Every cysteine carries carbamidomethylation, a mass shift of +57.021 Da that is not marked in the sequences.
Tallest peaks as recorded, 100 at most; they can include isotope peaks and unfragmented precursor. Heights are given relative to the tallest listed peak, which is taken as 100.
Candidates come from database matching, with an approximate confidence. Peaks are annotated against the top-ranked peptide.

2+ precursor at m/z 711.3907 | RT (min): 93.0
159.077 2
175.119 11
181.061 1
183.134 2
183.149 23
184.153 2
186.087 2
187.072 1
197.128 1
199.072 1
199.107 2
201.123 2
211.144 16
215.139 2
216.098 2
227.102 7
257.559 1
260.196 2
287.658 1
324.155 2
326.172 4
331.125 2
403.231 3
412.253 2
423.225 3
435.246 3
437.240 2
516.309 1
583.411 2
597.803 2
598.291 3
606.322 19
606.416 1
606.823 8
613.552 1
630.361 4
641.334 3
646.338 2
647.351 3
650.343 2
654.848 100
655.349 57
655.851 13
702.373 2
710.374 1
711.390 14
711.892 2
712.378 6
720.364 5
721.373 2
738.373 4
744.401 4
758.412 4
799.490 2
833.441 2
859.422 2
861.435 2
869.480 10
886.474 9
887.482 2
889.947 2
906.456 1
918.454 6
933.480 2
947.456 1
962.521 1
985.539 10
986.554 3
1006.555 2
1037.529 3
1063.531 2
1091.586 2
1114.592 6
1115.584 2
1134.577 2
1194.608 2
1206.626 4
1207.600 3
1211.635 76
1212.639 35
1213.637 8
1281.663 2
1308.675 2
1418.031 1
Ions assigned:
175.12 → y1
403.23 → y3
516.31 → y4
630.36 → y5
758.41 → y6
886.47 → y7
985.54 → y8
1114.59 → y9
1211.64 → y10
606.32 → y10 2+
1308.68 → y11
654.85 → y11 2+
211.14 → b2
437.24 → b4
906.46 → b8
1194.61 → y10-NH3
597.80 → y10-NH3 2+
646.34 → y11-NH3 2+
183.15 → a2
711.39 → precursor 2+
199.11 → int PE-CO
227.10 → int PE
324.16 → int PPE
326.17 → int PEV
423.23 → int PPEV
184.15 → a2 M+1
606.82 → y10 2+ M+1
655.35 → y11 2+ M+1
655.85 → y11 2+ M+2
711.89 → precursor 2+ M+1
887.48 → y7 M+1
1212.64 → y10 M+1
1213.64 → y10 M+2
Putative peptide: LPPEVQQNIIDR, high
Molecular formula: C62H104N18O20
Theoretical neutral mass: 1420.7674 Da
Mass error: -0.4 ppm
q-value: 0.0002
Protein's organism: Aquifex aeolicus
Neutral mass: 1420.767 Da
Stretches of unproven order: I10-D11

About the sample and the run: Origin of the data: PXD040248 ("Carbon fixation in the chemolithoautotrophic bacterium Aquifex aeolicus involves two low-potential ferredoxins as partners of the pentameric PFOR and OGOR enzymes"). The biological material was derived from Aquifex aeolicus. Recorded for this sample: strain: VF5; material: cells; medium: SME mineral medium with thiosulfate under H2/CO2; time: late exponential phase; extract: total protein extract (5% SDS), S-Trap digestion. Peptides were produced with trypsin as the protease. The spectra come from Q Exactive, and fragmentation was by HCD.